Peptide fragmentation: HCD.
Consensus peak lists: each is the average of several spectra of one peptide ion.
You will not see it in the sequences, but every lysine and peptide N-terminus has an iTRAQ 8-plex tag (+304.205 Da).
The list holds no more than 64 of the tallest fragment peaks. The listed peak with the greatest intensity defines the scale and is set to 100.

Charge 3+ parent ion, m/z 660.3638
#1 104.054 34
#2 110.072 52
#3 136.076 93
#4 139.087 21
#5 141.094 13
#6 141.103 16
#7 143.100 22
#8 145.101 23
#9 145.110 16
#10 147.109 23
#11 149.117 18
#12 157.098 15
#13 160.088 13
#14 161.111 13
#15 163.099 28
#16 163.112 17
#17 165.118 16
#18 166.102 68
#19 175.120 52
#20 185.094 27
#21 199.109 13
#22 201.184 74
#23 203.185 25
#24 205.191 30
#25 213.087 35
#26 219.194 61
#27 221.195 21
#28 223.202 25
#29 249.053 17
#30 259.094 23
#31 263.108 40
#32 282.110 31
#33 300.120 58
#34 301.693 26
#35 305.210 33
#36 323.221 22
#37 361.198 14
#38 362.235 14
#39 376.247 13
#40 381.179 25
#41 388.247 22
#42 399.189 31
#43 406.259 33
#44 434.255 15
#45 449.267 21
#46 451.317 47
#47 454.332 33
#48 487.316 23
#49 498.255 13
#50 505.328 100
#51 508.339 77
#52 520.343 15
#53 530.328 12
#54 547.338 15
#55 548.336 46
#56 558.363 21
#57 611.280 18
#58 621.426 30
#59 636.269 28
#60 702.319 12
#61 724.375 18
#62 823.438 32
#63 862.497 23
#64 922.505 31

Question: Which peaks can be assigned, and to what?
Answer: 451.32 (y1), 508.34 (y2), 621.43 (y3), 406.26 (b1), 505.33 (b2), 862.50 (b5), 487.32 (b2-H2O), 636.27 (int(PPYYD)), 104.05 (immonium M), 136.08 (immonium Y), 305.21 (tag ion)

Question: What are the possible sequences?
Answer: TVPPYYDSMIGK
Match confidence: secure, 99%

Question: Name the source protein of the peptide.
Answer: Biotin carboxylase (accC, P24182), residues 376 to 387.

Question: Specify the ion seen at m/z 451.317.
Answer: m/z 451.317, ion y1, the last residue (K), charge 1+.